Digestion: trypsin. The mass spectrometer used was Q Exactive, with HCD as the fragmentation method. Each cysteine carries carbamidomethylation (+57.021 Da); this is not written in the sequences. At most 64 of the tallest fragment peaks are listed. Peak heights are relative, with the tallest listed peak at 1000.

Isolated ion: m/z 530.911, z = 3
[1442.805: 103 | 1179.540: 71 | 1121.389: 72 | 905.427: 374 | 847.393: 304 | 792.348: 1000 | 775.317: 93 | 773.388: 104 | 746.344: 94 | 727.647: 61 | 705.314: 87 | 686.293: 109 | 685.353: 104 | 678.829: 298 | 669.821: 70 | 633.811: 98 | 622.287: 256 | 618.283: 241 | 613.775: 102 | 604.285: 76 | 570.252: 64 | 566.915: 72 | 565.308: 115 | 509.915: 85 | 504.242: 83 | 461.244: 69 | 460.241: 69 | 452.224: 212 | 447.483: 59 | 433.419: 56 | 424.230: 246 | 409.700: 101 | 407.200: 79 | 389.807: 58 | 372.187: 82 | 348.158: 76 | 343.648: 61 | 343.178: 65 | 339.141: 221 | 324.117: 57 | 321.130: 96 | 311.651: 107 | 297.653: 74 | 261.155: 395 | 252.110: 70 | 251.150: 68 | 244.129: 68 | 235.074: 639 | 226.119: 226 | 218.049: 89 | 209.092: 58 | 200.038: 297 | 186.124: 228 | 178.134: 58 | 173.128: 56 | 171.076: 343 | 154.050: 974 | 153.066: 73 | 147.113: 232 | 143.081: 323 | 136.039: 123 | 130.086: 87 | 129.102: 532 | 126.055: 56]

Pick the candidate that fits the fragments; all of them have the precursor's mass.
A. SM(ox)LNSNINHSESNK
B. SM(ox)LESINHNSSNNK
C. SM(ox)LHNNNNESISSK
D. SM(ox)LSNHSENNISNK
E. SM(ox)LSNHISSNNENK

E, peptide SM(ox)LSNHISSNNENK. For the b and y ions, the match counts are 6 for A, 6 for B, 5 for C, 10 for D and 13 for E.

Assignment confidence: 0.99
Fragment assignments: 129.102 = y(1)-H2O | 130.086 = y(1)-NH3 | 147.113 = y(1) | 171.076 = b(2)-CH4SO | 235.074 = b(2) | 244.129 = y(2)-NH3 | 251.150 = internal HI | 252.110 = internal NH | 261.155 = y(2) | 321.130 = internal SNH-H2O | 339.141 = internal SNH | 343.648 = b(6)^2 | 348.158 = b(3) | 372.187 = y(3)-H2O | 452.224 = internal LSNH | 504.242 = y(4) | 570.252 = y(10)-NH3^2 | 613.775 = y(11)-NH3^2 | 618.283 = y(5) | 622.287 = y(11)^2 | 669.821 = y(12)-H2O^2 | 678.829 = y(12)^2 | 686.293 = b(6) | 705.314 = y(6) | 775.317 = y(7)-NH3 | 792.348 = y(7) | 905.427 = y(8)